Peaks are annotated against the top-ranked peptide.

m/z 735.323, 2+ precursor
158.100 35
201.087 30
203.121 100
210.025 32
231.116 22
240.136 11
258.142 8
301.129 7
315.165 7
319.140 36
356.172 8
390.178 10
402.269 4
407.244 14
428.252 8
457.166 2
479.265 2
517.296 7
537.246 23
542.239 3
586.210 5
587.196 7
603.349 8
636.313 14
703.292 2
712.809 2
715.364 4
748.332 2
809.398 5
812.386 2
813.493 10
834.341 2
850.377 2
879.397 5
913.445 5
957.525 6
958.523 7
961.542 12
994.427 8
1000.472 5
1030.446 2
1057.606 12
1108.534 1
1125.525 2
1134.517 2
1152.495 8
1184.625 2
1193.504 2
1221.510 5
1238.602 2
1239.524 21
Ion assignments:
319.14: y2 +HY
390.18: y3 +A
537.25: y4 +F
636.31: y5 +V
879.40: y7 +NE
994.43: y8 +D
1152.50: y10 +GT
1239.52: y11 +S
231.12: b2 +MV
301.13: y2-H2O
1221.51: y11-H2O
203.12: a2
356.17: internal FAH
Putative peptide: MVSGTDNEVFAHY, confident
Mods: none
Backbone bonds with an ion: 8 of 12
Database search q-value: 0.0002
Protein match: Apolipoprotein B-100 (LOC106571178, A0A1S3M854)
Position in protein: 815-827
Measured neutral mass: 1468.631 Da
Peptide ends: one end was not made by the enzyme
Stretches of unproven order: M1-V2, G4-T5, N7-E8, H12-Y13

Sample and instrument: Species sampled: Salmo salar. Recorded for this sample: material: blood plasma. The proteins had been digested by trypsin. Note that the instrument was Q Exactive.